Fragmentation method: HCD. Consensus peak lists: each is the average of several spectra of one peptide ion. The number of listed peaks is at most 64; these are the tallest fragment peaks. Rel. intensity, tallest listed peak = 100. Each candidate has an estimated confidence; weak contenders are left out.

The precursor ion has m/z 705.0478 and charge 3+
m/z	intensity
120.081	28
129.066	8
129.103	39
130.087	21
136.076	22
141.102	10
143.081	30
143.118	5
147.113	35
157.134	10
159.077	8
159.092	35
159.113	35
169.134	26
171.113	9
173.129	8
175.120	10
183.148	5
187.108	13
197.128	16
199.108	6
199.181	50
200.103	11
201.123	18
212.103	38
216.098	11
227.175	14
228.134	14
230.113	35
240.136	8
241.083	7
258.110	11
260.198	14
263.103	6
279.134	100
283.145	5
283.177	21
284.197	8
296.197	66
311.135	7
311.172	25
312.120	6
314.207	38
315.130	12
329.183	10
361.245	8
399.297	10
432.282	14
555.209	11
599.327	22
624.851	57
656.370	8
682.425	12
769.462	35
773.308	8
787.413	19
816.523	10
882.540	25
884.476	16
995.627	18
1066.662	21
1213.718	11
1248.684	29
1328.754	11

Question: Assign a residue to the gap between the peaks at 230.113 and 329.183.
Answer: The gap is 99.070, which matches valine (V), residue mass 99.068.

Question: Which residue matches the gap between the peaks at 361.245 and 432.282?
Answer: Taking the difference yields 71.037, in agreement with alanine (A), residue mass 71.037.

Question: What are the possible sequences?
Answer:
1. AASVQEAQDFALISHIATLK (confident)

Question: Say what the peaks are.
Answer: 120.081 is immonium F, 129.103 is y1-H2O, 130.087 is y1-NH3, 143.081 is b2, 147.113 is y1, 212.103 is b3-H2O, 230.113 is b3, 260.198 is y2, 296.197 is internal-LIS-H2O, 311.172 is b4-H2O, 314.207 is internal-LIS, 315.130 is internal-AQD, 329.183 is b4, 361.245 is y3, 432.282 is y4, 656.370 is y12-NH3 2+, 682.425 is y6, 769.462 is y7, 882.540 is y8, 884.476 is y16-NH3 2+, 995.627 is y9, 1066.662 is y10, 1328.754 is y12

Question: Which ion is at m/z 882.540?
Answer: m/z 882.540 is y8: the last 8 residues (ISHIATLK), charge 1+.

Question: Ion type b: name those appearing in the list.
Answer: b2, b3 and b4.